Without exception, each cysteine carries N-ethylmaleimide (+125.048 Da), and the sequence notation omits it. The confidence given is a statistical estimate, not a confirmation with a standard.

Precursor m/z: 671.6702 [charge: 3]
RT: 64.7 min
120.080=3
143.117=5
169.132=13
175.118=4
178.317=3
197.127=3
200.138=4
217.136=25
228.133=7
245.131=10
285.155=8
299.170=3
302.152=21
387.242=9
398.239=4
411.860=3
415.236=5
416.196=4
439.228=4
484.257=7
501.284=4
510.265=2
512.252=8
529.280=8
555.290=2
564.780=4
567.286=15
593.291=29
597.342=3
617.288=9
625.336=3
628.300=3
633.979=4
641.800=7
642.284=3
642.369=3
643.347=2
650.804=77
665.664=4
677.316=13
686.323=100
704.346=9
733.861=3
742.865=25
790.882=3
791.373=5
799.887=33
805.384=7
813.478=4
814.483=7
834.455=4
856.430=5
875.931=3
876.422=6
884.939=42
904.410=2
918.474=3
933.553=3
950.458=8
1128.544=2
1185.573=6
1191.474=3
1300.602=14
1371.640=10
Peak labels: 175.118 = y1; 439.228 = y3; 510.265 = y4; 567.286 = y5; 704.346 = y6; 918.474 = y8; 1128.544 = y10; 564.780 = y10 2+; 1185.573 = y11; 593.291 = y11 2+; 1300.602 = y12; 650.804 = y12 2+; 1371.640 = y13; 686.323 = y13 2+; 742.865 = y14 2+; 799.887 = y15 2+; 856.430 = y16 2+; 884.939 = y17 2+; 950.458 = y18 2+; 633.979 = y18 3+; 245.131 = b2; 302.152 = b3; 415.236 = b4; 529.280 = b5; 642.369 = b6; 641.800 = y12-H2O 2+; 642.284 = y12-NH3 2+; 677.316 = y13-H2O 2+; 733.861 = y14-H2O 2+; 790.882 = y15-H2O 2+; 791.373 = y15-NH3 2+; 875.931 = y17-H2O 2+; 876.422 = y17-NH3 2+; 512.252 = b5-NH3; 625.336 = b6-NH3; 217.136 = a2; 387.242 = a4; 501.284 = a5; 665.664 = prec-H2O 3+; 200.138 = LN-CO internal; 228.133 = LN internal; 285.155 = GLN internal; 299.170 = NLA internal; 398.239 = GLNL internal; 416.196 = MGLN internal
Leading candidate: IMGLNLADGGH(+15.99)LTHGAYTR, probability 75%

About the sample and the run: Species in the dataset: Yarrowia lipolytica and Rhodotorula toruloides. Recorded for this sample: strain: IFO0880; material: cells; method: label-free data-dependent acquisition, Orbitrap Fusion Lumos. Protein cleavage by trypsin. The method of fragmentation was HCD.